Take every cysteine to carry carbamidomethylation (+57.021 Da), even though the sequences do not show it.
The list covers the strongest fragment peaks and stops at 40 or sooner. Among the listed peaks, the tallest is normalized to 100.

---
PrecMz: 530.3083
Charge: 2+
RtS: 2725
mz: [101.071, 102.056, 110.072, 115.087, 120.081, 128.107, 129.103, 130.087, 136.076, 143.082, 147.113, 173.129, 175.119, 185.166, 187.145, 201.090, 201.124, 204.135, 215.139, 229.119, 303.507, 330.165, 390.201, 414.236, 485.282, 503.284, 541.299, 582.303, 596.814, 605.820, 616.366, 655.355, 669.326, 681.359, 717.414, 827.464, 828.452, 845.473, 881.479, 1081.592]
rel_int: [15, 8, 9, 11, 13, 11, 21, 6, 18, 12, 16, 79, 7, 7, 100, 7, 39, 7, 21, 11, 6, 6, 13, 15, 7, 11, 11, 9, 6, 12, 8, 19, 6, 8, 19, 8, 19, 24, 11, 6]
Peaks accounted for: Imm-Q at 101.071 | Imm-E at 102.056 | y1-H2O at 129.103 | y1-NH3 at 130.087 | y1 at 147.113 | a2 at 187.145 | b2 at 215.139 | y3 at 390.201 | y7-H2O²⁺ at 414.236 | y4 at 503.284 | y5 at 616.366 | y6 at 717.414 | y7-H2O at 827.464 | y7-NH3 at 828.452 | y7 at 845.473
Possible sequences:
  TIQTLLNEK (almost certain, 99%)
Elemental formula: C46H82N12O16
Theoretical neutral mass: 1058.5972 Da
Precursor error: +4.6 ppm
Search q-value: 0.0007
Source protein: Elongation factor Ts (tsf, A0ABT6TH80)
Location: 169-177
Observed mass: 1058.602 Da

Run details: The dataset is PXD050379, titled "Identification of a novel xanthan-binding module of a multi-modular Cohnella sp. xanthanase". The origin of the sample is Cohnella sp. Culture supernatants in LDS buffer, short NuPAGE run, in-gel trypsin digestion; nanoLC C18 110 min gradient on Q Exactive HF-X, positive DDA HCD; MaxQuant LFQ. Conditions of this sample: strain: 56 VKM B-36720; genome: JAZDQE000000000; material: culture supernatant (secretome); extract: in-gel tryptic digest. Protease used: trypsin. Which fragmentation method? HCD.